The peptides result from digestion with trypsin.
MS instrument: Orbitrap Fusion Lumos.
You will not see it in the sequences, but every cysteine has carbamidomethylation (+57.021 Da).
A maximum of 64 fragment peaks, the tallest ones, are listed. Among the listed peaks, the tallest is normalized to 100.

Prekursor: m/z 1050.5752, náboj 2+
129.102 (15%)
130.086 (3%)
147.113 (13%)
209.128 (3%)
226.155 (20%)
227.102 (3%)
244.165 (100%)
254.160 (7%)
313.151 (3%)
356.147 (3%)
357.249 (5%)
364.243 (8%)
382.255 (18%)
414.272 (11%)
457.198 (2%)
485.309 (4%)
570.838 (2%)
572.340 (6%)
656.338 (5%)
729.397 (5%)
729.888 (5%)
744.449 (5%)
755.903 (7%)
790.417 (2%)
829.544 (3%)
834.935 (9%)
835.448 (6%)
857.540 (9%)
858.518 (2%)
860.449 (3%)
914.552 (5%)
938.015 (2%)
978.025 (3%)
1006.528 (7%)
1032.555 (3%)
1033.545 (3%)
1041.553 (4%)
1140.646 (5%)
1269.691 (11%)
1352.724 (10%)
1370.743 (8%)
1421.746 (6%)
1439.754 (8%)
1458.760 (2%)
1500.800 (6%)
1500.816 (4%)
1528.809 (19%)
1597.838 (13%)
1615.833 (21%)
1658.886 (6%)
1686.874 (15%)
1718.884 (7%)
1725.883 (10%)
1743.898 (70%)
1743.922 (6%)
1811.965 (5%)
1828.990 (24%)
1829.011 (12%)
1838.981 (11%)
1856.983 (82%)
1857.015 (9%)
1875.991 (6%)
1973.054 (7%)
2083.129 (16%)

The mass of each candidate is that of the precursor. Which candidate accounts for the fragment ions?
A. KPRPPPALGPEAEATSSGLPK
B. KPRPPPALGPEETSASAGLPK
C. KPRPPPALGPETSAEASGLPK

B, namely KPRPPPALGPEETSASAGLPK. The b and y ion matches total 16 for A, 21 for B and 18 for C.

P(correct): 0.99
Identified fragments: {"y_2+": 244.165, "b_19+": 1856.983, "b_18+": 1743.898, "a_19+": 1828.990, "b_16+": 1615.833, "b_2+": 226.155, "b_15+": 1528.809, "b_3+": 382.255, "y_1-H2O+": 129.102, "b_17+": 1686.874, "y_1+": 147.113, "b_16-H2O+": 1597.838, "b_12+": 1269.691, "y_4+": 414.272, "b_19-H2O+": 1838.981, "b_18-H2O+": 1725.883, "b_13-H2O+": 1352.724, "b_17-H2O++": 834.935, "b_8+": 857.540, "b_13+": 1370.743, "b_3-H2O+": 364.243, "b_14-H2O+": 1439.754, "y_18+": 1718.884, "b_15-H2O++": 755.903, "int. PR": 254.160, "a_17+": 1658.886, "y_6+": 572.340, "y_3+": 357.249, "b_11+": 1140.646, "b_9+": 914.552, "b_14++": 729.397, "b_7+": 744.449, "y_5+": 485.309, "a_15+": 1500.816, "parent-H2O++": 1041.553, "int. PEE": 356.147, "int. PE": 227.102, "a_8+": 829.544, "b_2-NH3+": 209.128, "y_1-NH3+": 130.086, "y_20-NH3++": 978.025}